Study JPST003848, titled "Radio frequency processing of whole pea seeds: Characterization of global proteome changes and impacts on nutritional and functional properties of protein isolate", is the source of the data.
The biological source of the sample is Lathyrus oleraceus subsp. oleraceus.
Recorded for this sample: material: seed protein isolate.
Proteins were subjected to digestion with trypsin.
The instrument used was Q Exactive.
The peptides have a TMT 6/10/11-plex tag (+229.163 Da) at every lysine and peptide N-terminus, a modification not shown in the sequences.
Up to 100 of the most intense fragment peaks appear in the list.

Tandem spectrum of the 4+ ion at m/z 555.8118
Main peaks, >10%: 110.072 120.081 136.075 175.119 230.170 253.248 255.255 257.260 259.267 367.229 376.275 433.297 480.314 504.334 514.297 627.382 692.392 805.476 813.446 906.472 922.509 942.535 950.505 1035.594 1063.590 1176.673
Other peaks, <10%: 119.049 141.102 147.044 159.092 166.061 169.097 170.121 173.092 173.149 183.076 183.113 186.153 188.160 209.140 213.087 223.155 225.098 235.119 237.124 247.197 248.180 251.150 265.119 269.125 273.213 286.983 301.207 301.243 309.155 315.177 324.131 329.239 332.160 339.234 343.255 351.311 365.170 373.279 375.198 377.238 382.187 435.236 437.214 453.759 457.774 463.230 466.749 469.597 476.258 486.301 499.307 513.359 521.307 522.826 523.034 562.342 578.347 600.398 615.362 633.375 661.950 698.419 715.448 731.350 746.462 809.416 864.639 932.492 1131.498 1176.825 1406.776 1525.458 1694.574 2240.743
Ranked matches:
  FHIADHLLFTYEAGK (secure, 99%)
Formula: C100[13C]8H160N22[15N]2O26
Cleavages seen: 12 of 14
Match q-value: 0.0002
Taxon: Pisum sativum
Explained peaks: 110.072 = Imm-H; 120.081 = Imm-F; 136.075 = Imm-Y; 223.155 = int HI-CO; 230.170 = whole tag; 237.124 = int TY-CO; 251.150 = int HI; 265.119 = int TY; 324.131 = int ADH; 376.275 = y1; 377.238 = b1; 433.297 = y2; 437.214 = int HIAD; 466.749 = b6-H2O^2; 486.301 = a2; 504.334 = y3; 514.297 = b2; 615.362 = y4-H2O; 627.382 = b3; 633.375 = y4; 698.419 = b4; 813.446 = b5; 922.509 = a6; 932.492 = b6-H2O; 950.505 = b6; 1035.594 = a7; 1063.590 = b7; 1176.673 = b8; 1406.776 = b10-H2O